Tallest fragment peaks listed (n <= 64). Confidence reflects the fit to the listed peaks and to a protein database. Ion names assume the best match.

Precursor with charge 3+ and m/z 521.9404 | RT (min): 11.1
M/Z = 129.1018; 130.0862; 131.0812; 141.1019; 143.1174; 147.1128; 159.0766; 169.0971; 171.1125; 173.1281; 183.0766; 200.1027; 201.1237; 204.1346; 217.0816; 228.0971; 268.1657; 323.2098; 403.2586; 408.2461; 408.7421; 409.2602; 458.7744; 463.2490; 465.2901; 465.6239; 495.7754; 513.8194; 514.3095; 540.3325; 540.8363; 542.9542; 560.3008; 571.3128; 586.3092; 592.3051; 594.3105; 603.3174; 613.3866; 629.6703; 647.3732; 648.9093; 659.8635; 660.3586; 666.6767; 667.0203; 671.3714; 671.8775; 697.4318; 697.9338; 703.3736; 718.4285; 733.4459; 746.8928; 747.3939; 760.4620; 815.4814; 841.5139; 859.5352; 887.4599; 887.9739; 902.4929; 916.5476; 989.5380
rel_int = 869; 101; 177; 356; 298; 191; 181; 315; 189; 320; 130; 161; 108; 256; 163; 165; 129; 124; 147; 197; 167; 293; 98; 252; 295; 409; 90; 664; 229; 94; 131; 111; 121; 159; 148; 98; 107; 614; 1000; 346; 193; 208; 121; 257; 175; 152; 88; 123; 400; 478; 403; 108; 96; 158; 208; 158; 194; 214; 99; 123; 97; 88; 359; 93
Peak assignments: y1-H2O at 129.10, y1-NH3 at 130.09, a2 at 131.08, y1 at 147.11, b2 at 159.08, b3-H2O at 228.10, y7++ at 408.25, y11-CH4SO++ at 571.31, y11-H2O++ at 594.31, y11++ at 603.32, y12++ at 659.86, y13-CH4SO++ at 671.37, y13-CH4SO++ isotope at 671.88, y13++ at 703.37, y6 at 718.43, y14++ at 746.89, y14++ isotope at 747.39, y7 at 815.48, y9 at 989.54
Proposed sequence: ASSLSESSPPKAM[Oxidation]KK
Probability correct: 99%
Other possibilities: none close
Chemical formula: C65H114N18O24S; Calculated mass: 1562.7974 Da; Intensity explained: 29%; Backbone bonds with an ion: 8 of 14; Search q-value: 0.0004; Protein match: LIM domain and actin-binding protein 1 (LIMA1, Q9UHB6); Position in protein: 367-381; Precursor neutral mass: 1562.799 Da; Residues the ladder does not order: S5-E6, P10-K14

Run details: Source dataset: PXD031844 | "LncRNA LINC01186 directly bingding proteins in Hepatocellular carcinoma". Organism(s): Homo sapiens. Sample details: strain: HepG2; material: cell lysate; extract: RNA pulldown, in-gel tryptic digest. The proteins underwent trypsin digestion. Instrument: Orbitrap Fusion, HCD.